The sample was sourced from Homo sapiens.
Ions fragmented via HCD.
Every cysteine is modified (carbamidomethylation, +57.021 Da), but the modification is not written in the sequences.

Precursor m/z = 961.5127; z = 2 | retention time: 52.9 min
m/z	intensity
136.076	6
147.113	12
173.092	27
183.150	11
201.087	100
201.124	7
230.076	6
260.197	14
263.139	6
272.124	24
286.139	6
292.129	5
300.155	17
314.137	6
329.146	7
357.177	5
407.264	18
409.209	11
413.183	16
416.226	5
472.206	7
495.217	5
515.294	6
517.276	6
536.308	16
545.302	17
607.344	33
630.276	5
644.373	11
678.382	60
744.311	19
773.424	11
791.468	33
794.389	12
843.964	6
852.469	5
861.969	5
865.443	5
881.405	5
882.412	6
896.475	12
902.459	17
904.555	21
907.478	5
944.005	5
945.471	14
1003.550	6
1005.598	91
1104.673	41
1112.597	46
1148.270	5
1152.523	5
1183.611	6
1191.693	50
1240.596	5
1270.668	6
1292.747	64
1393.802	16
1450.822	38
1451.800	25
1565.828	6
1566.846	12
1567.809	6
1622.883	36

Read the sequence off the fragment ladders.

The precursor sits at m/z 961.5127 with charge 2+, so the neutral mass is 1921.011 Da.

y ladder as read from the C-terminus, with water plus a proton (19.018) as the base:
y1 147.113: +128.095 = K
y2 260.197: +113.084 = L/I
y3 407.264: +147.067 = F
y4 536.308: +129.044 = E
y5 607.344: +71.036 = A
y6 678.382: +71.038 = A
y7 791.468: +113.086 = L/I
y8 904.555: +113.087 = L/I
y9 1005.598: +101.043 = T
y10 1104.673: +99.075 = V
y11 1191.693: +87.020 = S
y12 1292.747: +101.054 = T
y13 1393.802: +101.055 = T
y14 1450.822: +57.020 = G
y16 1622.883: +172.061 = a gap that may be D + G (this step gives no order)
Delta mass, final y ion to intact peptide (MH+): 299.14 = a gap, not read here

Reading from the N-terminal end, the b series starts at a proton (1.007):
b2 201.087: +200.080 = a gap that may be A + E (this step gives no order)
b3 300.155: +99.068 = V
b4 357.177: +57.022 = G
b5 472.206: +115.029 = D
b7 630.276: +158.070 = a gap that may be A + S, or G + T (this step gives no order)

Partial sequence: (200.080 Da)VGDGTTSVTLLAAEFLK. Leu and Ile weigh the same, so both are written L.

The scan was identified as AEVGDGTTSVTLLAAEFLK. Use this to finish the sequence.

AE accounts for the 200.080 gap (calc. 200.080).
Its calculated mass is 1921.004 Da, and the precursor gives 1921.011.

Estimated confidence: near certain
Ion assignments: 147.113 is y1, 173.092 is a2, 201.087 is b2, 201.124 is internal-VT, 230.076 is internal-GDG, 260.197 is y2, 272.124 is internal-VGD, 286.139 is internal-EVG, 300.155 is b3, 329.146 is internal-VGDG, 357.177 is b4, 407.264 is y3, 472.206 is b5, 536.308 is y4, 607.344 is y5, 630.276 is b7, 678.382 is y6, 791.468 is y7, 852.469 is y17-18^2+, 904.555 is y8, 1005.598 is y9, 1104.673 is y10, 1191.693 is y11, 1292.747 is y12, 1393.802 is y13, 1450.822 is y14, 1565.828 is y15, 1622.883 is y16